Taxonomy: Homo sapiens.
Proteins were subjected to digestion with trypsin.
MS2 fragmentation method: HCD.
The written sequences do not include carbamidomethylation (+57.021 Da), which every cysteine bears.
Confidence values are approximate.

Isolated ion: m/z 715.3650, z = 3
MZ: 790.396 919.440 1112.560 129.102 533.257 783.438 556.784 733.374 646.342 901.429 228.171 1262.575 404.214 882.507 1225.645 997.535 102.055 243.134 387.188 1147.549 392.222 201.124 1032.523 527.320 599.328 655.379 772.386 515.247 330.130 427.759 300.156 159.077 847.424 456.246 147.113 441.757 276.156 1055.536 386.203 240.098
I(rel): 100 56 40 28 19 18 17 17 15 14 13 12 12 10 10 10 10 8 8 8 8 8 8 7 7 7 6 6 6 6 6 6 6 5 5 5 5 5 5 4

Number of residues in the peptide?
18 residues.

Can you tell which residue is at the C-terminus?
K (lysine).

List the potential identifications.
[+43.0058]-IKLEQQVDDLEGSLEQEK (confidence 0.99)

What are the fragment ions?
* 102.06 = imm(E)
* 129.10 = a1
* 147.11 = y1
* 201.12 = internal SL
* 243.13 = internal LE
* 276.16 = y2
* 300.16 = internal LEG
* 330.13 = internal VDD
* 386.20 = y3-H2O
* 387.19 = y3-NH3
* 392.22 = b6++
* 404.21 = y3
* 441.76 = b7++
* 515.25 = y4-H2O
* 527.32 = b4
* 533.26 = y4
* 556.78 = b9++
* 646.34 = y5
* 655.38 = b5
* 733.37 = y6
* 772.39 = y7-H2O
* 783.44 = b6
* 790.40 = y7
* 882.51 = b7
* 901.43 = y8-H2O
* 919.44 = y8
* 997.54 = b8
* 1032.52 = y9
* 1112.56 = b9
* 1147.55 = y10
* 1225.65 = b10
* 1262.58 = y11

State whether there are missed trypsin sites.
1: after K2.

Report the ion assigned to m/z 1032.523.
The peak at m/z 1032.523 comes from y9, that is, the last 9 residues (LEGSLEQEK), charge 1+.